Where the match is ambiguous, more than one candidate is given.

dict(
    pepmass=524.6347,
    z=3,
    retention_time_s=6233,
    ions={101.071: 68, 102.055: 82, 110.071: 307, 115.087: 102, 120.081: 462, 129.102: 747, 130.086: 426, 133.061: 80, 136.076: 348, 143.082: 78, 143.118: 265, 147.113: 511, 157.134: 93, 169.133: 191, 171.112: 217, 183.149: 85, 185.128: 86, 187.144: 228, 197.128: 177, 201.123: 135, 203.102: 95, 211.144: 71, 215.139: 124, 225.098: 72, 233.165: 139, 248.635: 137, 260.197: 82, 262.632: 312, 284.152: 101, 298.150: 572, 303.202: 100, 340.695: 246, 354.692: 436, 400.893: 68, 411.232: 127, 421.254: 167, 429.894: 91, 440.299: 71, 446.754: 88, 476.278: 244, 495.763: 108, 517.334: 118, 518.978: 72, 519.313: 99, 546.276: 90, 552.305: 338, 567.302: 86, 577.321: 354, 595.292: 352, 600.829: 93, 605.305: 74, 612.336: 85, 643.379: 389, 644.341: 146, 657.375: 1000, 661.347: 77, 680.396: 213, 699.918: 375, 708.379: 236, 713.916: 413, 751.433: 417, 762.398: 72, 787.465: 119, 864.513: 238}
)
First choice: TREHALLAYTLGVK
Posterior probability: 99%
Monoisotopic mass: 1570.8831 Da; Precursor error: -0.5 ppm; Share of listed intensity explained: 42%; Cleavages seen: 8 of 13; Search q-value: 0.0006; Precursor neutral mass: 1570.882 Da
Peak identities: 147.113 (y1+) | 303.202 (y3+) | 517.334 (y5+) | 680.396 (y6+) | 751.433 (y7+) | 864.513 (y8+) | 262.632 (b4++) | 595.292 (b5+) | 298.150 (b5++) | 708.379 (b6+) | 354.692 (b6++) | 411.232 (b7++) | 446.754 (b8++) | 129.102 (y1-H2O+) | 130.086 (y1-NH3+) | 567.302 (a5+) | 102.055 (E immonium) | 110.071 (H immonium) | 136.076 (Y immonium)

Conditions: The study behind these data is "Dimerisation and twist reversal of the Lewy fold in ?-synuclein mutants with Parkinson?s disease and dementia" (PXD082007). Source species: Homo sapiens. Digestion: trypsin. Fragment ions were generated by HCD.